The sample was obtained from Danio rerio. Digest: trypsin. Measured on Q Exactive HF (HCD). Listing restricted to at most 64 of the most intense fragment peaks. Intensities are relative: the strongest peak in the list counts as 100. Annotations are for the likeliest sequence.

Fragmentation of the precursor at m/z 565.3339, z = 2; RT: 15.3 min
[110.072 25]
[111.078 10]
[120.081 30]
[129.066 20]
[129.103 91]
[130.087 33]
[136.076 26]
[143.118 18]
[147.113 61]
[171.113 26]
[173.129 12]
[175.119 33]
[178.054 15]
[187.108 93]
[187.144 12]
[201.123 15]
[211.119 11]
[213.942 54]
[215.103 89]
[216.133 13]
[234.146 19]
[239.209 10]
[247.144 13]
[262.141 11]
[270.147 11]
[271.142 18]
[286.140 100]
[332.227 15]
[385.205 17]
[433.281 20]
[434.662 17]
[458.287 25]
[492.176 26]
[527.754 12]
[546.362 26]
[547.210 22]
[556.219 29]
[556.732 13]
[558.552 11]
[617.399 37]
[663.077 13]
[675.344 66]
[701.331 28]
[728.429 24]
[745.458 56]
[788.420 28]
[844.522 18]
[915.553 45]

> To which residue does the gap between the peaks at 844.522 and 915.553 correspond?
The gap comes to 71.031. The residue that fits is alanine (A), residue mass 71.037.

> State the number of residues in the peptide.
Number of residues: 10.

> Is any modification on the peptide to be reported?
Yes. Modification list: carbamidomethylation on K9.

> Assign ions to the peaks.
b3 at 286.140, a2 at 187.108, y1-H2O at 129.103, b2 at 215.103, y1 at 147.113, y6 at 745.458, y8 at 915.553, y5 at 617.399, y1-NH3 at 130.087, internal-VA at 171.113, y4 at 546.362, y8^2 at 458.287, y6-NH3 at 728.429, y3 at 433.281, y7 at 844.522, internal-VA-CO at 143.118, b4 at 385.205, y2 at 332.227

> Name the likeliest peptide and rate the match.
DVAVQALTK(+57.02)K
Estimated confidence: 90%

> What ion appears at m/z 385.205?
m/z 385.205 represents b4, namely the first 4 residues (DVAV), charge 1+.

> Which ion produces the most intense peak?
That peak, m/z 286.140, is b3: the first 3 residues (DVA), charge 1+.